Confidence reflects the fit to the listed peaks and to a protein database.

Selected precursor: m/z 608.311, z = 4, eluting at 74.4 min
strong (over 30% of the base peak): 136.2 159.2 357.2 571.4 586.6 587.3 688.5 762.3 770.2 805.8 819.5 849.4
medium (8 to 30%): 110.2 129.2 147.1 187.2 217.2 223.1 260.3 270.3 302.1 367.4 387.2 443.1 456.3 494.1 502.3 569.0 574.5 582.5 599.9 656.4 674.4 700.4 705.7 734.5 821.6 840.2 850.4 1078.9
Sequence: VYHDAPTILHYVEASYDVPLK
Match confidence: probable
Modified residues: none
Elemental formula: C114H168N26O33
Cleavages seen: 10 of 20
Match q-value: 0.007
Order taken from the database: V1-H10, Y11-V12
Peak labels: 357.2 (y3) | 136.2 (imm. Y) | 571.4 (y5) | 762.3 (b20(3+)) | 770.2 (b13(2+)) | 805.8 (b14(2+)) | 705.7 (b12(2+)) | 574.5 (b10(2+)) | 821.6 (y7) | 734.5 (y6) | 129.2 (y1-18) | 110.2 (imm. H) | 456.3 (y4) | 840.2 (b15-18(2+)) | 260.3 (y2) | 147.1 (y1)

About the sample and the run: The sample was prepared from Methylorubrum extorquens PA1. Sample conditions: strain: PA1; material: bacterial cells. For digestion, trypsin was used. Measured on Orbitrap Fusion (HCD). Fragment tolerance: 0.5 m/z.